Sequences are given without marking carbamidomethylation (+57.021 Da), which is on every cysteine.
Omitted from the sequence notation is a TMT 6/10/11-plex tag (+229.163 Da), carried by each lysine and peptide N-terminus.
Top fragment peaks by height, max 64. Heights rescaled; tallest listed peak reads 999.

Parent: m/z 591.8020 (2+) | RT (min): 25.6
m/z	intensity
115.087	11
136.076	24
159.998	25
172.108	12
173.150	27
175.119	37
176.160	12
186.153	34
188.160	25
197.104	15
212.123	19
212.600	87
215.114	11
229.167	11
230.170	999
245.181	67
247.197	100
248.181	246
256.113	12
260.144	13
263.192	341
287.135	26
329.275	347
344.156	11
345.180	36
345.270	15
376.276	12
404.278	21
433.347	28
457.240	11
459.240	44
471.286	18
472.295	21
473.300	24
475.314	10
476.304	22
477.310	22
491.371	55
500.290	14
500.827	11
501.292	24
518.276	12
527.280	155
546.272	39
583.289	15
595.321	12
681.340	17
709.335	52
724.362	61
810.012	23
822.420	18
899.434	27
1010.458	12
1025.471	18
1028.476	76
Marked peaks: 724.362 y6, 459.240 b2, 546.272 b3, 709.335 b4, 822.420 b5, 518.276 b7 2+, 287.135 y2-NH3, 344.156 y3-NH3, 457.240 y4-NH3, 681.340 a4, 583.289 precursor-NH3 2+, 136.076 imm. Y, 230.170 cleaved tag
Leading candidate: NDSYLGRE - very likely
PTMs: only the fixed ones
Bond coverage: 5 of 7
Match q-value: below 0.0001
Organism: Synechococcus elongatus
Observed mass: 1181.589 Da
Residues whose order the peaks leave open: N1-D2, G6-R7

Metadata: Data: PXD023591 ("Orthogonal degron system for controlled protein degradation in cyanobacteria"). Species sampled: Synechococcus elongatus PCC 7942 = FACHB-805. Experimental condition: strain: PCC 7942; method: TMT labelling, nanoLC-MS/MS Q Exactive HF-X, HCD DDA; mixed conditions: uninduced, 2 h induced, 4 h induced degron system (3 replicates each). The digesting enzyme was trypsin.